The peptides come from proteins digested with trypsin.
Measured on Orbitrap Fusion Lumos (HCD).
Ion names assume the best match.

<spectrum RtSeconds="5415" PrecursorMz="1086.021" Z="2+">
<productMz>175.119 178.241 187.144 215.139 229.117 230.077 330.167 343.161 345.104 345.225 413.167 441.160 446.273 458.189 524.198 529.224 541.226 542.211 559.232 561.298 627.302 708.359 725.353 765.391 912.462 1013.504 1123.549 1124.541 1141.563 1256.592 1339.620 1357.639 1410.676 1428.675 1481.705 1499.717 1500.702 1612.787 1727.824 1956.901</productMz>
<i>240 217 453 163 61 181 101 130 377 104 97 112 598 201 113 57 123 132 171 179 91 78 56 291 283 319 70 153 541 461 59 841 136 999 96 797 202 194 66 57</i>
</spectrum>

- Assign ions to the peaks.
  y1	175.119
a2	187.144
b2	215.139
int. ID	229.117
int. DN	230.077
b3	330.167
int. IDN	343.161
int. DND	345.104
y3	345.225
y4	446.273
int. IDND	458.189
b5-H2O	541.226
b5-NH3	542.211
b5	559.232
y5	561.298
b7-H2O	725.353
y7	765.391
y8	912.462
y9	1013.504
y10-H2O	1123.549
y10-NH3	1124.541
y10	1141.563
y11	1256.592
y12-H2O	1339.620
y12	1357.639
y13-H2O	1410.676
y13	1428.675
y14-H2O	1481.705
y14	1499.717
y15	1612.787
y16	1727.824
y18	1956.901

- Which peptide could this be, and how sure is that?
  * TIDNDLAATDQTFGFDTAVR [high, 99%]

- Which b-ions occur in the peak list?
  b2, b3 and b5.

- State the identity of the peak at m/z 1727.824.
  For m/z 1727.824, the assignment is y16: the last 16 residues (DLAATDQTFGFDTAVR), charge 1+.